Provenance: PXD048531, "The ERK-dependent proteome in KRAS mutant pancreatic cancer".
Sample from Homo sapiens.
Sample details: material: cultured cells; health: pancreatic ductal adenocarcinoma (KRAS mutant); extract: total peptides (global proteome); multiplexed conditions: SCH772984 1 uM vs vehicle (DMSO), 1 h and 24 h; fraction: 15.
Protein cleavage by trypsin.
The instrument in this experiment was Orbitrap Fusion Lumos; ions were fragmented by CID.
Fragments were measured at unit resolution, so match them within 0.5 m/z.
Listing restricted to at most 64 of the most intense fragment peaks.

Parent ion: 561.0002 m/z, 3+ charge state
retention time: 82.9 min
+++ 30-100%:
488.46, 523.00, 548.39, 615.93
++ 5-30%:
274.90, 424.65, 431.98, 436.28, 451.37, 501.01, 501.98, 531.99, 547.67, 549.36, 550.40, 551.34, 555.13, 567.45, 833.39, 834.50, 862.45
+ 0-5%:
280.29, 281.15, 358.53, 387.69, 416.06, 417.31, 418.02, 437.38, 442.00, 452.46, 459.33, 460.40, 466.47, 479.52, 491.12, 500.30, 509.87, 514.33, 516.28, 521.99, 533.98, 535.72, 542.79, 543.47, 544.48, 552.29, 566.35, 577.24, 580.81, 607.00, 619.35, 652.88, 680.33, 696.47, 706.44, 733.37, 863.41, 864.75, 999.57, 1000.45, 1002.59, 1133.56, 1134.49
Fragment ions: 451.37 y1+, 548.39 y2+, 274.90 y2++, 436.28 b1+, 862.45 b5+, 431.98 b5++, 488.46 b6++, 1133.56 b8+, 567.45 b8++, 615.93 b9++, 523.00 b7-H2O++, 607.00 b9-H2O++, 834.50 a5+, 555.13 p-H2O+++, 437.38 b1+ isotope, 452.46 y1+ isotope, 549.36 y2+ isotope, 863.41 b5+ isotope, 1134.49 b8+ isotope
Best candidate: [+304.2071]-MPSLEISAPK[+304.2071], 99%
Modified residues: a TMTpro tag on the N-terminus and a TMTpro tag on K10
Mass error: +0.6 ppm
Share of listed intensity explained: 73%
Bond coverage: 5 of 9
From protein: Neuroblast differentiation-associated protein AHNAK (AHNAK, Q09666)
Location: 4906-4915
Order taken from the database: P2-E5, S7-A8